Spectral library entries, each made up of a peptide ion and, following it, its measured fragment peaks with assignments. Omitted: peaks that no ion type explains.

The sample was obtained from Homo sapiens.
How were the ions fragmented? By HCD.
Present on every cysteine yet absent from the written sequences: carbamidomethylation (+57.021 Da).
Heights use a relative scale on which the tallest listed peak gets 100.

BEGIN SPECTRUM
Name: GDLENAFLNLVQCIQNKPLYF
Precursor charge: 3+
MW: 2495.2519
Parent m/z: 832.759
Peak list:
286.140/48% "b3"
327.203/19% "internal-NLV"
329.149/100% "y2"
341.219/23% "internal-LNL"
357.177/19% "internal-LEN"
374.207/33% "internal-PLY"
375.205/33% "internal-FLN"
402.177/32% "internal-QCI"
415.183/23% "b4"
512.204/29% "b5-NH3"
539.287/48% "y4"
583.235/41% "b6-NH3"
600.263/30% "b6"
667.387/32% "y5"
730.307/27% "b7-NH3"
747.331/21% "b7"
781.423/31% "y6"
957.432/19% "b9-NH3"
974.466/32% "b9"
1022.563/25% "y8"
1070.506/27% "b10-NH3"
1087.541/34% "b10"
1182.595/22% "y9"
1293.628/25% "y10-NH3"
END SPECTRUM
Probability: 99%